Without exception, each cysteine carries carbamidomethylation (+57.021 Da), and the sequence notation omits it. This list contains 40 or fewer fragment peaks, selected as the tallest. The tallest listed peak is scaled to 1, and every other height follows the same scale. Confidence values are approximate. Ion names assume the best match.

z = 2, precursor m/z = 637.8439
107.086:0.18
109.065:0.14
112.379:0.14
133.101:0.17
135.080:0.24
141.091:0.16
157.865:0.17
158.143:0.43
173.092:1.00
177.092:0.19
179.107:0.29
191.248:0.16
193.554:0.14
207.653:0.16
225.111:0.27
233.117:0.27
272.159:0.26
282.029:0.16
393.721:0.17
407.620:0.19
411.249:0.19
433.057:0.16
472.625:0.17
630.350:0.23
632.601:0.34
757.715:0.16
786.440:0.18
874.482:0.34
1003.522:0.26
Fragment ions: 630.350 -> y(5); 874.482 -> y(7); 1003.522 -> y(8); 173.092 -> b(2); 272.159 -> b(3)
Likeliest peptide: TAVEMLQNQLK [90%]
PTMs: none; Molecular formula: C54H95N15O18S; Share of listed intensity explained: 30%; Cleavages seen: 4 of 10; Organism: Homo sapiens

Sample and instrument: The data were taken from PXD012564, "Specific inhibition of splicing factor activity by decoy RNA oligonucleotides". Sample from Homo sapiens. Recorded for this sample: strain: HEK293; material: nuclear extract; extract: biotinylated RNA oligonucleotide pull-down. Digestion: trypsin. Instrument of acquisition: Q Exactive. Charge deconvolution was applied to those fragments whose charge was readable.